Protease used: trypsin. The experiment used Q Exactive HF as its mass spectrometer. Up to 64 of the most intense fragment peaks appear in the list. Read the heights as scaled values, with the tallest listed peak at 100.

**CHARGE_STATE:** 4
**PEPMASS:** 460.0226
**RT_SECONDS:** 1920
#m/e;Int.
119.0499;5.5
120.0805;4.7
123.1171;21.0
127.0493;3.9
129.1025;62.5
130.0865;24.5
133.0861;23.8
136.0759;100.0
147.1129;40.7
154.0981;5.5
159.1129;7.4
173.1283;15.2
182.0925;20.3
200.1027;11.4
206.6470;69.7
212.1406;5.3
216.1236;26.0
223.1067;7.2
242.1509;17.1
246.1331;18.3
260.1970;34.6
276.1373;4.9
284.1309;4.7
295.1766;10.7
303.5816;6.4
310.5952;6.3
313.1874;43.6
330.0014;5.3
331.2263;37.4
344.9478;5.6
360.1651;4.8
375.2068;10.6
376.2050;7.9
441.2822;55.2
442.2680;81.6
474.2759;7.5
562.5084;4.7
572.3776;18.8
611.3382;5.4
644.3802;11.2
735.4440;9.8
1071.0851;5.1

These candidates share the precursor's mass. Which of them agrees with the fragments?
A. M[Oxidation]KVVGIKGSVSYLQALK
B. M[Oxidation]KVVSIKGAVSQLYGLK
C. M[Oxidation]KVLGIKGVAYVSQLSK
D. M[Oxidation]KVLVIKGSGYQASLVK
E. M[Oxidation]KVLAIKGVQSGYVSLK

Option A, M[Oxidation]KVVGIKGSVSYLQALK.

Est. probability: 99%
Peak assignments: 129.1025 (y1-H2O+), 130.0865 (y1-NH3+), 136.0759 (immonium Y), 147.1129 (y1+), 212.1406 (b2-CH4SO+), 260.1970 (y2+), 276.1373 (b2+), 313.1874 (LQA internal), 375.2068 (b3+), 441.2822 (y4-H2O+), 442.2680 (y4-NH3+), 474.2759 (b4+), 572.3776 (y5+), 644.3802 (b6+), 735.4440 (y6+)